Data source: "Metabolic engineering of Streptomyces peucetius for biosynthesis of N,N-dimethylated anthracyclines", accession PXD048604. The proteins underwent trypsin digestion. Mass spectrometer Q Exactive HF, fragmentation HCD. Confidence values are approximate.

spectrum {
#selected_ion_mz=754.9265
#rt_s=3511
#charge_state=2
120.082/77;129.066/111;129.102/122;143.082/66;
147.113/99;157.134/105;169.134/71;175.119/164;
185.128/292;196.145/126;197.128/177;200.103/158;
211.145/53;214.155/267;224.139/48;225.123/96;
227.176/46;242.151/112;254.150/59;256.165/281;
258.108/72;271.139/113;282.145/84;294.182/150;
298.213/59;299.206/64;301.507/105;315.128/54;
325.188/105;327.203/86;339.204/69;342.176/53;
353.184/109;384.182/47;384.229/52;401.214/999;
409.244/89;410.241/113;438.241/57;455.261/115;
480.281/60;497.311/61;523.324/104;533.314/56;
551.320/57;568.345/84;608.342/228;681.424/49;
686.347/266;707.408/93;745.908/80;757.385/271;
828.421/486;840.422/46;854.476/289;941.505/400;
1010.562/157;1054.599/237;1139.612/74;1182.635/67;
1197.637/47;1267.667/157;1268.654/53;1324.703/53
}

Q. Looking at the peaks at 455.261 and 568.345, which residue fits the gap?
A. The gap comes to 113.084. The residue that fits is leucine or isoleucine (L/I), residue mass 113.084.

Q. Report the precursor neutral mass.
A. Multiplying (m/z − 1.00728) by 2 gives a neutral mass of 1507.838 Da.

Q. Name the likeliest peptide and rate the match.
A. LAAAQLLAAGLDPER - 99%

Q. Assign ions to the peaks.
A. y1 (175.119) | y3 (401.214) | y6 (686.347) | y7 (757.385) | y8 (828.421) | y9 (941.505) | b2 (185.128) | b3 (256.165) | b4 (327.203) | b5 (455.261) | b6 (568.345) | b7 (681.424) | b6-17 (551.320) | a2 (157.134) | a4 (299.206) | int(AG) (129.066) | int(AA) (143.082) | int(AQ) (200.103) | int(LL) (227.176) | int(AAQ) (271.139) | int(LLA) (298.213) | int(AAAQ) (342.176)
Likely co-fragmented peptide: QLGAEGVFVGSGIFK (2+), giving y1 (147.113) | b2 (242.151) | y2 (294.182) | y6 (608.342) | y7 (707.408) | y8 (854.476) | y10 (1010.562) | y11 (1139.612) | y13 (1267.667)